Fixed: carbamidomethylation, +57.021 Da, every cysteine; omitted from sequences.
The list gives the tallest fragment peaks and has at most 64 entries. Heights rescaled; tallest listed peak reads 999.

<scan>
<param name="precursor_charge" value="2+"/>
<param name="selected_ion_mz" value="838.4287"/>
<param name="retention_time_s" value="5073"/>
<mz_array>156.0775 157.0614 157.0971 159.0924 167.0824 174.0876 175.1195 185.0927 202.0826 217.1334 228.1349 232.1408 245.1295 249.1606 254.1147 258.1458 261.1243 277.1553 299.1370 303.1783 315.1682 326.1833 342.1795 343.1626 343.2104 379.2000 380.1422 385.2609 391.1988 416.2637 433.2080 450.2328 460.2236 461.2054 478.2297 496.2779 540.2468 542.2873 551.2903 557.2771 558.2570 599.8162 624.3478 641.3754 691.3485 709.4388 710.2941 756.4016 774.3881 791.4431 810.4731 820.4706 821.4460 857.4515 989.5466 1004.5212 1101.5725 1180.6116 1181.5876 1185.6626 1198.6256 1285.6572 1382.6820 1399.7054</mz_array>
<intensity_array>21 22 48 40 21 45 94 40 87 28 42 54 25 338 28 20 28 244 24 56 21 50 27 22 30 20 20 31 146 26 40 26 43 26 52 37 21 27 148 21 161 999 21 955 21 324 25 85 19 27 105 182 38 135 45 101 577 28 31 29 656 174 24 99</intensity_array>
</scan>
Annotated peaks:
157.0971,SP-CO internal
167.0824,SP-H2O internal
174.0876,NS-CO internal
175.1195,y1
185.0927,SP internal
202.0826,NS internal
217.1334,PF-CO internal
228.1349,LN internal
232.1408,y2
245.1295,PF internal
249.1606,a2
277.1553,b2
299.1370,NSP internal
303.1783,y3
315.1682,LNS internal
342.1795,PPF internal
391.1988,b3
416.2637,y4
450.2328,a4
460.2236,b4-H2O
461.2054,b4-NH3
478.2297,b4
542.2873,y10-H2O^2
551.2903,y10^2
557.2771,b5-H2O
558.2570,b5-NH3
599.8162,y11^2
624.3478,y6-NH3
641.3754,y6
691.3485,y13-H2O^2
756.4016,y7
857.4515,y8
1004.5212,y9
1101.5725,y10
1180.6116,y11-H2O
1181.5876,y11-NH3
1198.6256,y11
1285.6572,y12
1382.6820,y13-NH3
1399.7054,y13
Possible peptides:
* YLNSPPFTDPQLAGR | 0.99
Modified residues: none; Share of listed intensity explained: 82%; Backbone bonds with an ion: 12 of 14; Observed mass: 1674.843 Da; Stretches of unproven order: Y1-L2, P10-Q11

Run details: Organism(s): Bombyx mori. The sample: material: whole animal; time: pupa, day 3 post-pupation; stage: pupa. Protease for the digest: trypsin. These are HCD spectra acquired on Orbitrap Exploris 480.